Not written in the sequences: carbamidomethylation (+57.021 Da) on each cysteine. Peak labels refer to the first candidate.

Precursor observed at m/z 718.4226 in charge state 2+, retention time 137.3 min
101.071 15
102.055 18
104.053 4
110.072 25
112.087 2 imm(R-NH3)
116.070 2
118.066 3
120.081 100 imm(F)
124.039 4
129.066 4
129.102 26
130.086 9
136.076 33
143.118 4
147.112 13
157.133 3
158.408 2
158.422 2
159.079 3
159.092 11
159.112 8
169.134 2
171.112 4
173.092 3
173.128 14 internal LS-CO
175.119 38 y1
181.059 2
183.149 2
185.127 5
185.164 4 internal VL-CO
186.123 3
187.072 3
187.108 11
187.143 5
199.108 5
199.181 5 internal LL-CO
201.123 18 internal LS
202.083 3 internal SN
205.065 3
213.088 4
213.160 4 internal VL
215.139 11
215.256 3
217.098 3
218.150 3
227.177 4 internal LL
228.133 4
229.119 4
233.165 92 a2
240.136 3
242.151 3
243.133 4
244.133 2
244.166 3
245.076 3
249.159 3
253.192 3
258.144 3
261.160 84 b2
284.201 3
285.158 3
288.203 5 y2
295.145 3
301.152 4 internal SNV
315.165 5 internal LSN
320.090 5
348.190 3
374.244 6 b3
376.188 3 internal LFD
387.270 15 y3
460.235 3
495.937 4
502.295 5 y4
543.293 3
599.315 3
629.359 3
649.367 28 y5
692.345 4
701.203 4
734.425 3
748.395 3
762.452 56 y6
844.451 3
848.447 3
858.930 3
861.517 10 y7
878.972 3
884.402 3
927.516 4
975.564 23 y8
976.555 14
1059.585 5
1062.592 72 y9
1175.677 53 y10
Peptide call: FLLSNVLFDVLR
Confidence: 0.99
Elemental formula: C69H110N16O17
Calculated mass: 1434.8235 Da
Cleavages seen: 10 of 11
Stretches of unproven order: F1-L2

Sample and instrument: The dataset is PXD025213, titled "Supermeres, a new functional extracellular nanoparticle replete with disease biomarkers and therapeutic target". In terms of species, the sample is from Homo sapiens. Protein digestion was performed with trypsin. MS2 spectra: HCD, acquired on Q Exactive Plus.